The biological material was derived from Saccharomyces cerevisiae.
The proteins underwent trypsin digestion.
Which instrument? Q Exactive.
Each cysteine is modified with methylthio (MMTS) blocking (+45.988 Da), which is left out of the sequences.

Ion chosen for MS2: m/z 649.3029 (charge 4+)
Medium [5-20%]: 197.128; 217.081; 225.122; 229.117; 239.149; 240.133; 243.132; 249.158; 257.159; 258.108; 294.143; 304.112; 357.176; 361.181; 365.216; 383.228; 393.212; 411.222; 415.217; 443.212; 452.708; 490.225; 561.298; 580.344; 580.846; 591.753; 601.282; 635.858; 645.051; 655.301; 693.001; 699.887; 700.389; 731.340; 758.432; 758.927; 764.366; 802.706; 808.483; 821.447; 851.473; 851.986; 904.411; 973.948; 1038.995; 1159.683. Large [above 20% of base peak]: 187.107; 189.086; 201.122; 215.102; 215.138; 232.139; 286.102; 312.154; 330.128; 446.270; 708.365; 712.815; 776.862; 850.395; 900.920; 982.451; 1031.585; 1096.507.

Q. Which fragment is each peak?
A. 232.139 is y2; 361.181 is y3; 490.225 is y4; 904.411 is y7; 452.708 is y7 2+; 591.753 is y9 2+; 712.815 is y11 2+; 776.862 is y12 2+; 850.395 is y13 2+; 900.920 is y14 2+; 982.451 is y15 2+; 655.301 is y15 3+; 1038.995 is y16 2+; 693.001 is y16 3+; 1096.507 is y17 2+; 731.340 is y17 3+; 764.366 is y18 3+; 802.706 is y19 3+; 189.086 is b2; 304.112 is b3; 286.102 is b3-H2O; 330.128 is int. DVD; 443.212 is int. DVDL

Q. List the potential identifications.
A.
#1 STDVDLYTFKEIYDREEEEGR 0.99